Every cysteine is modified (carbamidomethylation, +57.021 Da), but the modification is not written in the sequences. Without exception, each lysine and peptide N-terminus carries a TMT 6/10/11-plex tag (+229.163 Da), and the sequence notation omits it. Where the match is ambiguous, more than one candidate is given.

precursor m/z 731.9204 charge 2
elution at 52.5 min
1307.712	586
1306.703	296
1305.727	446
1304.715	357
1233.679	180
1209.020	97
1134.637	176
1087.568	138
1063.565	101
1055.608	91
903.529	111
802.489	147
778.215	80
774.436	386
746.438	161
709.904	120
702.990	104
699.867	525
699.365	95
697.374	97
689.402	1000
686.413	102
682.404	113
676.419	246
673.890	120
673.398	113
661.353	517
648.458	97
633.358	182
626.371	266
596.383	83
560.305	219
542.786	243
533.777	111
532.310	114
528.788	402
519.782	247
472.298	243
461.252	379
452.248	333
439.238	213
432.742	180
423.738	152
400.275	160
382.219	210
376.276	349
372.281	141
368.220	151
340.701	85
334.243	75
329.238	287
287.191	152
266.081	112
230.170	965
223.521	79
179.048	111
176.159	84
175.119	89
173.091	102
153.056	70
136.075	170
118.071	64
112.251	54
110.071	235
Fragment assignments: 376.276 y1; 689.402 y4; 802.489 y5; 903.529 y6; 1063.565 y7; 287.191 b1; 400.275 b2; 560.305 b3; 661.353 b4; 774.436 b5; 1087.568 b8; 372.281 a2; 532.310 a3; 633.358 a4; 746.438 a5; 230.170 intact tag
Assignment: GLCTLPSEK
Assignment confidence: confident
Formula: C58[13C]8H113N13[15N]2O19S
Precursor mass error: -0.3 ppm
Share of listed intensity explained: 35%
Bonds covered: 6 of 8
From protein: Flavin-containing monooxygenase (FMO2, A0ABI7WAJ9)
Location: 397-405
Residues the ladder does not order: P6-E8

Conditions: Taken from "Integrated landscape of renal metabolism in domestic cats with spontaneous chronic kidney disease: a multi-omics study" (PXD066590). In terms of species, the sample is from Felis catus. Conditions of this sample: material: kidney medulla. The digestion used trypsin. Acquired on Orbitrap Fusion Lumos.